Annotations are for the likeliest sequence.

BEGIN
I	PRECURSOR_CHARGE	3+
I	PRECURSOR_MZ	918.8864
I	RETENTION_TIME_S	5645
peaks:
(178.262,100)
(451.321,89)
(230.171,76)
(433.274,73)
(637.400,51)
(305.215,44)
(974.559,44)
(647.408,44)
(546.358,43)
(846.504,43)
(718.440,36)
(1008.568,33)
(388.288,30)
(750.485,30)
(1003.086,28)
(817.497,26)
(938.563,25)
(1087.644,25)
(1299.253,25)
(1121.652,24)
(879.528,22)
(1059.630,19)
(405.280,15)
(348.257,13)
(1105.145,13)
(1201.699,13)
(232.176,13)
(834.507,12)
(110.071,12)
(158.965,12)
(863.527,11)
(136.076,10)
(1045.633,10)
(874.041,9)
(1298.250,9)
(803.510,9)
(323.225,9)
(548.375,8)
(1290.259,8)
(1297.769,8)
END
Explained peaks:
| m/z | ion |
|---|---|
| 305.22 | intact tag |
| 405.28 | a1 |
| 433.27 | b1 |
| 451.32 | y1 |
| 546.36 | b2 |
| 637.40 | y2 |
| 647.41 | b3 |
| 718.44 | b4 |
| 750.49 | y3 |
| 817.50 | b9++ |
| 834.51 | y8++ |
| 846.50 | b5 |
| 874.04 | b10++ |
| 879.53 | y4 |
| 938.56 | b11++ |
| 974.56 | b6 |
| 1003.09 | b12++ |
| 1008.57 | y5 |
| 1059.63 | b13++ |
| 1087.64 | b7 |
| 1105.15 | y13++ |
| 1121.65 | y6 |
| 1201.70 | b8 |
Plausible peptides:
1. [+304.2071]-QITAQQINK[+304.2071]LEELWK[+304.2071] 99%
Modifications: a TMTpro tag on the N-terminus, a TMTpro tag on K9 and a TMTpro tag on K15
Theoretical neutral mass: 2753.6261 Da
Error: +4.1 ppm
Matched intensity: 68%
Residues the ladder does not order: none

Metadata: The sample material stems from Mus musculus. Conditions of this sample: material: heart. Digestion was done with trypsin. The mass spectrometer used was Orbitrap Fusion Lumos, with HCD as the fragmentation method.